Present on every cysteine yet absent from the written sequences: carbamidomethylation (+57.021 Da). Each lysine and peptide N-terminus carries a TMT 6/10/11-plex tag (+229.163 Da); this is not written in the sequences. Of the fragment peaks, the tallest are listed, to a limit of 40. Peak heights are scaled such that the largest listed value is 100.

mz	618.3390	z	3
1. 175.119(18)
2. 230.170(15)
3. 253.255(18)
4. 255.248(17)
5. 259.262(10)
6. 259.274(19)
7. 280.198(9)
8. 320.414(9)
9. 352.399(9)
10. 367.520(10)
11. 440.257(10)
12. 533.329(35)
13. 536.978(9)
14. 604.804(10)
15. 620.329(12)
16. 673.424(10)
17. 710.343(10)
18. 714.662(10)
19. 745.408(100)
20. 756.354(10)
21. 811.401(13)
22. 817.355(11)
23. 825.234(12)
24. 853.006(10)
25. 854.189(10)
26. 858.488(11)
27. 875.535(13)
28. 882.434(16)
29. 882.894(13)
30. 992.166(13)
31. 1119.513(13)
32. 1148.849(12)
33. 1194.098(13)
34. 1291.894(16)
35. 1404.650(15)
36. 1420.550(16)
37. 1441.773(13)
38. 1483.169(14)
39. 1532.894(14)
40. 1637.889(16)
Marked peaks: y1 175.119; whole tag 230.170; b3 533.329; y6 710.343; b5 745.408; y7 811.401; b6 858.488; y8 882.434
First choice: GVFPDLLATSGDYLR (prob. 99%)
PTMs: only the fixed ones
Chemical formula: C82[13C]4H134N19[15N]O25
Calculated mass: 1851.9934 Da
Precursor mass error: +1.0 ppm
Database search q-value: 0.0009
From protein: DDB1- and CUL4-associated factor 7 (MGAL_10B027703, A0A8B6GBR8)
Taxon: Mytilus galloprovincialis

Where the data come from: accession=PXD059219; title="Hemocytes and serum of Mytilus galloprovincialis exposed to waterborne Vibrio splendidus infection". Sample source (organism): Mytilus galloprovincialis. Sample conditions: run type: fraction series; material: hemocytes; tmt mix: 5 control and 5 Vibrio splendidus infected pools; fraction: high pH fraction 6. Cleavage enzyme: trypsin. Instrument used: LTQ Orbitrap Elite.